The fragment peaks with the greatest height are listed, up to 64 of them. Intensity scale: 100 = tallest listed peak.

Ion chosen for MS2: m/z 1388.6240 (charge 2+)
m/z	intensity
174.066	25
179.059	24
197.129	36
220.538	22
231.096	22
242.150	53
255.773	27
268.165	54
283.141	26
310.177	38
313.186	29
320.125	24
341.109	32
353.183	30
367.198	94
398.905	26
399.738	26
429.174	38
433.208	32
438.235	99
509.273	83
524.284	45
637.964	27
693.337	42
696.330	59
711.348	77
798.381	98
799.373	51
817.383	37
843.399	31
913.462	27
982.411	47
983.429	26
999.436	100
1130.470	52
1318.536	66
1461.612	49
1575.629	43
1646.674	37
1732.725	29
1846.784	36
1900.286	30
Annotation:
m/z 438.235: y(4)
m/z 798.381: y(7)
m/z 367.198: y(3)
m/z 509.273: y(5)
m/z 711.348: y(6)
m/z 242.150: b(3)
m/z 799.373: b(9)-H2O
m/z 1461.612: y(13)
m/z 310.177: y(2)
m/z 817.383: b(9)
m/z 1846.784: y(17)
m/z 433.208: int(GDFL)
m/z 313.186: b(4)
m/z 320.125: int(GDF)
Sequence: LGAAGQGDFLAQADAAGM[+15.9949]MWSW[+15.9949]AAGYK
P(correct): 40%
Next best: LGAAGQGDFLAQADAAGMM[+15.9949]WSW[+15.9949]AAGYK, 25%; LGAAGQGDFLAQADAAGM[+15.9949]M[+15.9949]WSWAAGYK, 20%
Too few site-determining ions to place the modification firmly.
Protein: Hypothetical lipoprotein (Fjoh_5006, A5F9W8)
Protein positions: 132-158
Species: Flavobacterium johnsoniae

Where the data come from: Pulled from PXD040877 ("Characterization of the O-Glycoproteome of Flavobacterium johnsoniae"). The analysed material came from Flavobacterium johnsoniae UW101. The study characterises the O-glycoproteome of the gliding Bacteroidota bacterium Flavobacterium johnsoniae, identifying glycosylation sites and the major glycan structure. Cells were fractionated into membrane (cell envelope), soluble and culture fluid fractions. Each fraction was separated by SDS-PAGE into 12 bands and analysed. Experimental condition: strain: UW101; extract: SDS-PAGE gel bands, trypsin digest. The protease used was trypsin. Data were collected on Orbitrap Fusion Lumos.